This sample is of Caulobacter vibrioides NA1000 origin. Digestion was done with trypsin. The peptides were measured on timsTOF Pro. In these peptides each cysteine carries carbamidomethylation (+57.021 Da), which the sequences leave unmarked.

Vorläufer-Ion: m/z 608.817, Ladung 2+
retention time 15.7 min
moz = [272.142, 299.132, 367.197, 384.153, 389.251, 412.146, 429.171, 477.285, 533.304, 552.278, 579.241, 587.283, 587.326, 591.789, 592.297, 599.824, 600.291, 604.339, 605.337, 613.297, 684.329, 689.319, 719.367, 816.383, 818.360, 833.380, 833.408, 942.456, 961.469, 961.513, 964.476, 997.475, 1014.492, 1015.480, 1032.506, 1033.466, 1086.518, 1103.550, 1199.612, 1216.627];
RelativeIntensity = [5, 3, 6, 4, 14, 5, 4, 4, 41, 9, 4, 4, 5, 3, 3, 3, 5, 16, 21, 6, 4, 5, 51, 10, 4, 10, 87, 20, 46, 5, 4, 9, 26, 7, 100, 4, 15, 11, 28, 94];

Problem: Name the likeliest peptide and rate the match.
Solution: IAAQNDAGSTLR
Confidence: 99%

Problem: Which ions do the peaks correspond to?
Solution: 367.197: b4-17 | 389.251: y3 | 429.171: internal AQND | 533.304: y5 | 552.278: y11^2 | 604.339: y6 | 613.297: b6 | 684.329: b7 | 719.367: y7 | 816.383: y8-17 | 833.408: y8 | 961.469: y9 | 1014.492: y10-18 | 1015.480: y10-17 | 1032.506: y10 | 1086.518: y11-17 | 1103.550: y11 | 1216.627: precursor